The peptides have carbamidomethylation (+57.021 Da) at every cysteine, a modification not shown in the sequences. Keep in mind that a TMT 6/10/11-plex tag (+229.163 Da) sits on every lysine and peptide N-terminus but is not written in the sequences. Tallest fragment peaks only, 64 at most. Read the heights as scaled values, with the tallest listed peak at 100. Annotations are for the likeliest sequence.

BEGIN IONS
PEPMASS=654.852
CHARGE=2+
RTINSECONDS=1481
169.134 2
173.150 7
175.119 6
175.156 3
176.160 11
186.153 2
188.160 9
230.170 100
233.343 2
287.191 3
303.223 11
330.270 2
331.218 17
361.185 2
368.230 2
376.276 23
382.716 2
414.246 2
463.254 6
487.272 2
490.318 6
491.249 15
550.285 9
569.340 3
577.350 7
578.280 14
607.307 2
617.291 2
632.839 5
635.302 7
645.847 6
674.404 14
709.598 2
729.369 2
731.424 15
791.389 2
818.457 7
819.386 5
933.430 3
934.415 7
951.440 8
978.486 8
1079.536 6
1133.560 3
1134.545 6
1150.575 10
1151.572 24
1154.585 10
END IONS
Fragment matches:
  230.170 tag ion
  303.223 a_1+
  331.218 b_1+
  376.276 y_1+
  463.254 a_2+
  490.318 y_2+
  491.249 b_2+
  550.285 a_3+
  577.350 y_3+
  578.280 b_3+
  607.307 a_4+
  617.291 b_4-H2O+
  635.302 b_4+
  645.847 precursor-H2O++
  674.404 y_4+
  731.424 y_5+
  791.389 a_6+
  818.457 y_6+
  819.386 b_6+
  933.430 b_7+
  978.486 y_7+
Proposed peptides:
#1 TCSGPSNK	almost certain, 99%
Mods: only the fixed ones
Monoisotopic mass: 1307.6909 Da
Share of listed intensity explained: 66%
Bond coverage: 7 of 7
From protein: Protein disulfide isomerase Creld2 (Creld2, Q9CYA0)
Taxon: Mus musculus
Order not shown by the fragments: none

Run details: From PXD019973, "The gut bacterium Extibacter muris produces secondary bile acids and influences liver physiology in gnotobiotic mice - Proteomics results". The sample is from Mus musculus. Conditions of this sample: material: liver. Proteins were subjected to digestion with trypsin. The measurements were made on Q Exactive HF.